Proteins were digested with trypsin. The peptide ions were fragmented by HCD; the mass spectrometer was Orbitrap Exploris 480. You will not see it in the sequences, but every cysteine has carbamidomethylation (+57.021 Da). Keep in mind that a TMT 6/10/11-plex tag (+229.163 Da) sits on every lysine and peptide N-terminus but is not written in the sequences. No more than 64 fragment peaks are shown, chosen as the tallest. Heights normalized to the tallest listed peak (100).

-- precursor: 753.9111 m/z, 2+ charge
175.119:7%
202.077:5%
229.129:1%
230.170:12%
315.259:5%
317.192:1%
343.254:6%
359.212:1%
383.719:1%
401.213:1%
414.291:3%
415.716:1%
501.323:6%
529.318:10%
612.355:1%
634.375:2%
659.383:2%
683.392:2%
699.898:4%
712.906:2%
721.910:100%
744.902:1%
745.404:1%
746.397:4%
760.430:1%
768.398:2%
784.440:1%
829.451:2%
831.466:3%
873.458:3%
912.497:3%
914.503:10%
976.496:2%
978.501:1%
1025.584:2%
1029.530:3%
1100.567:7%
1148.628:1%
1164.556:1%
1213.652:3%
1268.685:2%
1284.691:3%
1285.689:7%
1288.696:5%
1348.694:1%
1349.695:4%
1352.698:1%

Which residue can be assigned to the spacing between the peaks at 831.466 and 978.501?
The spacing comes out at 147.035. That corresponds to methionine (M) with oxidation, residue mass 147.035.

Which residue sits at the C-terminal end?
Arginine, symbol R.

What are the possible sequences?
LADM[+15.9949]ATQITAAR
Certainty: firm, 99%

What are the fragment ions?
- y1, 175.12
- y3, 317.19
- y6, 659.38
- y7, 760.43
- y8, 831.47
- y9, 978.50
- y11, 1164.56
- b1, 343.25
- b2, 414.29
- b3, 529.32
- b7, 976.50
- y2-NH3, 229.13
- y4-NH3, 401.21
- y9-CH4SO, 914.50
- y10-CH4SO, 1029.53
- y11-CH4SO, 1100.57
- b4-CH4SO, 612.36
- b5-CH4SO, 683.39
- b6-CH4SO, 784.44
- b7-CH4SO, 912.50
- b8-CH4SO, 1025.58
- a1, 315.26
- a3, 501.32
- p-CH4SO++, 721.91
- p-H2O++, 744.90
- cleaved tag, 230.17
- p-H2O++ M+1, 745.40

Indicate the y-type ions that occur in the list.
y1, y3, y6, y7, y8, y9 and y11.